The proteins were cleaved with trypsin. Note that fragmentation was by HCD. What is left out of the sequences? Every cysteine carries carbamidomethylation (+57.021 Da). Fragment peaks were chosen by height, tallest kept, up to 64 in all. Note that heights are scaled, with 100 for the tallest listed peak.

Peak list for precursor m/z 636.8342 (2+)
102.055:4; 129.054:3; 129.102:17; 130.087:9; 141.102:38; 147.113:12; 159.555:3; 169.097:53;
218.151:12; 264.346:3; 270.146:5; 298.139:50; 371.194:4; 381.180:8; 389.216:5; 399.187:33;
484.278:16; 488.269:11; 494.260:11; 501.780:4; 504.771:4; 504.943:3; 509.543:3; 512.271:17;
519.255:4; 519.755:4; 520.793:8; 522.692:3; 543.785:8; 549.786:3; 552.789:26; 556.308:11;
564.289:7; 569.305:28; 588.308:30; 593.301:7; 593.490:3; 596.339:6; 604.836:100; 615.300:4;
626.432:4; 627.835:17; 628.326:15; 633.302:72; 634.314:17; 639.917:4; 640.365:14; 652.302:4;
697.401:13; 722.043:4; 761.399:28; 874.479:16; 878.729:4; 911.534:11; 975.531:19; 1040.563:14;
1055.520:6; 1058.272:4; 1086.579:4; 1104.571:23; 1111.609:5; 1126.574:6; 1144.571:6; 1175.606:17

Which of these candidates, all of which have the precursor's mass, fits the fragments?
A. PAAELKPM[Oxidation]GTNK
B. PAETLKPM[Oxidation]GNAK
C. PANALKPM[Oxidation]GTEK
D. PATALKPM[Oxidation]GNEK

B fits best. Counting the matched b and y ions gives 7 for A, 18 for B, 7 for C and 8 for D.

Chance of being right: 0.99
What each peak is:
imm(E)	102.055
y1-18	129.102
y1-17	130.087
a2	141.102
y1	147.113
b2	169.097
y2	218.151
a3	270.146
b3	298.139
a4	371.194
b4-18	381.180
y4	389.216
b4	399.187
a5	484.278
y9(2+)	488.269
b5-18	494.260
b5	512.271
b10-18(2+)	519.255
b10-17(2+)	519.755
y10-64(2+)	520.793
y10-18(2+)	543.785
y10(2+)	552.789
y11-64(2+)	556.308
y6-64	569.305
y11(2+)	588.308
prec-64(2+)	604.836
prec-18(2+)	627.835
prec-17(2+)	628.326
y6	633.302
b6	640.365
y7-64	697.401
y7	761.399
y8	874.479
y9-64	911.534
y9	975.531
b10	1055.520
y10	1104.571
y11-64	1111.609
y11	1175.606